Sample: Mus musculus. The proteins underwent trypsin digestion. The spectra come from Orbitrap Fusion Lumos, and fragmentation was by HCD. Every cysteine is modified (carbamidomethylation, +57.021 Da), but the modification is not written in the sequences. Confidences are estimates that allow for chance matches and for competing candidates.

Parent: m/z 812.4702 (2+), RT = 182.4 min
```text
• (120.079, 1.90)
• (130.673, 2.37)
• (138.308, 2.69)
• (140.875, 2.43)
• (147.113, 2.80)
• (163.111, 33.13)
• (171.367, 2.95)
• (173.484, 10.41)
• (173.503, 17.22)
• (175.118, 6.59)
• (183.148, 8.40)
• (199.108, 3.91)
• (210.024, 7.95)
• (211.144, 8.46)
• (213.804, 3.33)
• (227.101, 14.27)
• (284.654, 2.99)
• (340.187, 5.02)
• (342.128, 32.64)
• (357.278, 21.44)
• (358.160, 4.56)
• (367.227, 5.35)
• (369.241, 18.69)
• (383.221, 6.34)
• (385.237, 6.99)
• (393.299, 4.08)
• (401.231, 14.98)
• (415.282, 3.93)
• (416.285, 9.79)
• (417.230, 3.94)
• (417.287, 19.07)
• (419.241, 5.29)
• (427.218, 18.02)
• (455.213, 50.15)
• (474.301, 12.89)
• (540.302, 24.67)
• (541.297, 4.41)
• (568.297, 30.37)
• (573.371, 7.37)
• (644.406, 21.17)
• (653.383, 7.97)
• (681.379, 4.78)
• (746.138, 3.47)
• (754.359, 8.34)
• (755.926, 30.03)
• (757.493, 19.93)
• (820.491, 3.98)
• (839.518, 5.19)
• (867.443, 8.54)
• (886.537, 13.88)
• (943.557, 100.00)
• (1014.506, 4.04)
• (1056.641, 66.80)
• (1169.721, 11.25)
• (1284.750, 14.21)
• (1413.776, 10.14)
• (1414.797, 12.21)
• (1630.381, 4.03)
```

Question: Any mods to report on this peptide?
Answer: Nope.

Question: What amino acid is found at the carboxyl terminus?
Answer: Arginine (R).

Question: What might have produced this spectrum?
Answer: IPEDILGEIAVSIVR - almost certain

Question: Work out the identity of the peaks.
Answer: y1 175.118, a2 183.148, internal-PE-CO 199.108, b2 211.144, internal-PE 227.101, b3 340.187, internal-PED 342.128, internal-EDI 358.160, a4 427.218, b4 455.213, y4 474.301, a5 540.302, b5 568.297, y5 573.371, y6 644.406, a6 653.383, b6 681.379, y14++ 755.926, y7 757.493, b8 867.443, y8 886.537, y9 943.557, y10 1056.641, y11 1169.721, y12 1284.750